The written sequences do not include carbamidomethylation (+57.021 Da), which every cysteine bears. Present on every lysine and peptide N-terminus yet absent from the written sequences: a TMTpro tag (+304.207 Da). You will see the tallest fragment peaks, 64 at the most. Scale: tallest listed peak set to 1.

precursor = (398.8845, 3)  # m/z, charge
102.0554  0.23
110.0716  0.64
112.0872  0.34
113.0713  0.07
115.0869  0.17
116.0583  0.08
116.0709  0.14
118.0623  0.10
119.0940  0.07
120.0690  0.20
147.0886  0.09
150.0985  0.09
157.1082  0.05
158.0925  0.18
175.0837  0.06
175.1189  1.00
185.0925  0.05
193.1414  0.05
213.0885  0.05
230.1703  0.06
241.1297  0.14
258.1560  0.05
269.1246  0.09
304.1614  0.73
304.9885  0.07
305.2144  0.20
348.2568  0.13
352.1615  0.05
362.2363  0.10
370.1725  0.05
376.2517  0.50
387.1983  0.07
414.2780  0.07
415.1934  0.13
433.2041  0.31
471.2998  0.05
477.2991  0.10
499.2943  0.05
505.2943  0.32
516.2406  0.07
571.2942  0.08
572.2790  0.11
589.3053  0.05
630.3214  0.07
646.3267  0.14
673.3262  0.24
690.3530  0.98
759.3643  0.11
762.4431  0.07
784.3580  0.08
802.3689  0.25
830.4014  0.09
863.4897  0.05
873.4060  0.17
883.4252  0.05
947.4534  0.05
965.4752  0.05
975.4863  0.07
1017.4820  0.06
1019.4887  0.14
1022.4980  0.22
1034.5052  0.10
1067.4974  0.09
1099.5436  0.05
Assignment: AETREER (99%)
Modifications: only the fixed ones; Chemical formula: C42[13C]7H84N14[15N]2O18; Cleavages seen: 6 of 6; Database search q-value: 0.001; Neutral mass: 1193.632 Da; Order not fixed by the main ion series: none
Peak assignments: 102.06 [immonium E] | 112.09 [immonium R-NH3] | 157.11 [y1-H2O] | 158.09 [y1-NH3] | 175.12 [y1] | 258.16 [int(TR)] | 304.16 [y2] | 305.21 [tag ion] | 348.26 [a1] | 376.25 [b1] | 387.20 [int(ETR)] | 415.19 [y3-H2O] | 433.20 [y3] | 477.30 [a2] | 505.29 [b2] | 516.24 [int(ETRE)] | 571.29 [y4-H2O] | 572.28 [y4-NH3] | 589.31 [y4] | 673.33 [y5-NH3] | 690.35 [y5] | 762.44 [b4] | 802.37 [y6-NH3]

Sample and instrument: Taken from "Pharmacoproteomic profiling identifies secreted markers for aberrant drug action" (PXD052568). The sample was prepared from Homo sapiens. Experimental condition: strain: HepaRG. The protease here was trypsin.